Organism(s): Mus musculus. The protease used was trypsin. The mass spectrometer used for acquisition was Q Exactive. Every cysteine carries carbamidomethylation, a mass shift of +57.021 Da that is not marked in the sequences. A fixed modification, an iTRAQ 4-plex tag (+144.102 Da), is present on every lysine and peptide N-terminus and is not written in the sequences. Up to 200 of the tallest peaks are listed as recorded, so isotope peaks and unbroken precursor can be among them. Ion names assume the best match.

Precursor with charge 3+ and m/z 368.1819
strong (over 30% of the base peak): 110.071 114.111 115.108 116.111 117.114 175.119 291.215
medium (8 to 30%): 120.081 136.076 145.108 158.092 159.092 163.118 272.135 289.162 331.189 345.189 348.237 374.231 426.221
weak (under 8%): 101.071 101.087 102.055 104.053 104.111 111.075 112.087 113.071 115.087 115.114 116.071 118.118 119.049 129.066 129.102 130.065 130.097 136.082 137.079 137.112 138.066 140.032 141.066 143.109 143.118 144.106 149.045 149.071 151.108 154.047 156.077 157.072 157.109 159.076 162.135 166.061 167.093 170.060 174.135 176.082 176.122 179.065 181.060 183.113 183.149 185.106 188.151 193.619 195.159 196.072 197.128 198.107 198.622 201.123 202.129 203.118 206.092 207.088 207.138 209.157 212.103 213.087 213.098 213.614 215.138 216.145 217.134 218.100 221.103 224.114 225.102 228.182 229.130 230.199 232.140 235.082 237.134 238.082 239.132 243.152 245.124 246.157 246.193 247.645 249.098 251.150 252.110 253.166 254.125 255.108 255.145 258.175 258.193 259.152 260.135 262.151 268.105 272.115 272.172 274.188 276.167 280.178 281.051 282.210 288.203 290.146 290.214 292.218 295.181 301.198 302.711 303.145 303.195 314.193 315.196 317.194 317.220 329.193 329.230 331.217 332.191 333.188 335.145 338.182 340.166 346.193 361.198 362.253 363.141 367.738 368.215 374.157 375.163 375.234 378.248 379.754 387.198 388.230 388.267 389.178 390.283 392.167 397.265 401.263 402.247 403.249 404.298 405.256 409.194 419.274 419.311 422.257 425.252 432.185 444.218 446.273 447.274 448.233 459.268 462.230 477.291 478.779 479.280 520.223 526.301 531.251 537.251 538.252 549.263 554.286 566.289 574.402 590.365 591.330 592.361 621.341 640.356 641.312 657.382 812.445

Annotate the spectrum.
101.071 immonium Q | 104.053 immonium M | 110.071 immonium H | 111.075 immonium H M+1 | 112.087 immonium R-NH3 | 114.111 reporter ion | 115.108 reporter ion | 115.114 reporter ion | 116.111 reporter ion | 117.114 reporter ion | 118.118 reporter ion M+1 | 145.108 cleaved tag | 157.109 y1-H2O | 158.092 y1-NH3 | 159.092 immonium W | 175.119 y1 | 176.122 y1 M+1 | 213.614 y3(2+) | 272.135 y2-NH3 | 289.162 y2 | 303.195 a1 | 331.189 b1 | 332.191 b1 M+1 | 409.194 y3-NH3 | 426.221 y3 | 444.218 b2-H2O | 462.230 b2 | 531.251 b3-H2O | 537.251 y4-NH3 | 538.252 y4-NH3 M+1 | 549.263 b3 | 641.312 y5

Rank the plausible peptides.
WMSQHNR
Match probability: 98%

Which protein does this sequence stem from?
Platelet-activating factor acetylhydrolase IB subunit alpha2 (Pafah1b2, Q61206), residues 24 to 30.

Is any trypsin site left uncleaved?
Zero.

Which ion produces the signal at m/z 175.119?
The identity of the m/z 175.119 peak is y1: the last residue (R), charge 1+.

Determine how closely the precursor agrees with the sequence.
The calculated value is m/z 368.1826, and the resulting error is -1.9 ppm.